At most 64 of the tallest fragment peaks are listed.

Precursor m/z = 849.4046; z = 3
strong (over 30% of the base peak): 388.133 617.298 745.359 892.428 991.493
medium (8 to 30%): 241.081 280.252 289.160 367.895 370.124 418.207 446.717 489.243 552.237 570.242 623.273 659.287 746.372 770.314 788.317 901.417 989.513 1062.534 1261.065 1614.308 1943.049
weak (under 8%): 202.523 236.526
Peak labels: y2 (289.160), y3 (418.207), y4 (489.243), y5 (617.298), y6 (745.359), y7 (892.428), y7 2+ (446.717), y8 (991.493), y9 (1062.534), b3 (388.133), b6 (659.287), b7 (788.317), b8 (901.417), b2-H2O (241.081), b3-H2O (370.124), b5-H2O (570.242), b7-H2O (770.314)
Plausible peptides:
- EEEVTAEIIDGPNSAVFQQAENR | firm
Formula: C107H168N30O42; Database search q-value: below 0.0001; Species: Bacillus subtilis; Measured neutral mass: 2545.192 Da; Stretches of unproven order: V4-A6, I9-S14, N22-R23

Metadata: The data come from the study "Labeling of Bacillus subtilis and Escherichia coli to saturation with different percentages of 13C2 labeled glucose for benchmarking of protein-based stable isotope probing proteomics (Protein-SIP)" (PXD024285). The study covers Escherichia coli and Bacillus subtilis subsp. subtilis 6051-HGW. Sample details: strain: ATCC 6051; material: cells; medium: Bacillus minimal medium with glucose; treatment: glucose-2-13C labeling; dose: 0% 13C2 glucose (natural abundance). Protein digestion was performed with trypsin. The spectra come from Q Exactive Plus, and fragmentation was by HCD.